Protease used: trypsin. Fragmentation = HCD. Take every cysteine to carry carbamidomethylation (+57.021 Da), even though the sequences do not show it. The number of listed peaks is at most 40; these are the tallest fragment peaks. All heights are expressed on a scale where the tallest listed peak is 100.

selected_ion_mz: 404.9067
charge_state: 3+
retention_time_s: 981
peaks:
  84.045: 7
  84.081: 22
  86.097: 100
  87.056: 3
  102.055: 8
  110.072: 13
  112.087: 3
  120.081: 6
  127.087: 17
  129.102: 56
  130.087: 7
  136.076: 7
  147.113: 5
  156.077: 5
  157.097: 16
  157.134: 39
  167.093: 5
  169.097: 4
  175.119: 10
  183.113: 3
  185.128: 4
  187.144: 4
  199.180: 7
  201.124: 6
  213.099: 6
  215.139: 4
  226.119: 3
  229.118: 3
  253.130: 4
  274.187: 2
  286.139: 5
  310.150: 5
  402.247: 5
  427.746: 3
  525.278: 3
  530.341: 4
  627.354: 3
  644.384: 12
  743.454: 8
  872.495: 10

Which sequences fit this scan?
AIGVEVNKQVR
Confidence: 99%
Other contenders: n/a

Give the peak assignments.
immonium E-H2O at 84.045, immonium K-NH3 at 84.081, immonium L/I at 86.097, immonium N at 87.056, immonium E at 102.055, immonium R-NH3 at 112.087, int(GV-CO) at 129.102, int(GV) at 157.097, a2 at 157.134, y1 at 175.119, b2 at 185.128, int(VE-CO) at 201.124, int(VE) at 229.118, y2 at 274.187, int(GVE) at 286.139, y3 at 402.247, y7-H2O++ at 427.746, y4 at 530.341, y5-NH3 at 627.354, y5 at 644.384, y6 at 743.454, y7 at 872.495

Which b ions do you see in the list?
b2.

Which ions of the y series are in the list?
y1, y2, y3, y4, y5, y6 and y7.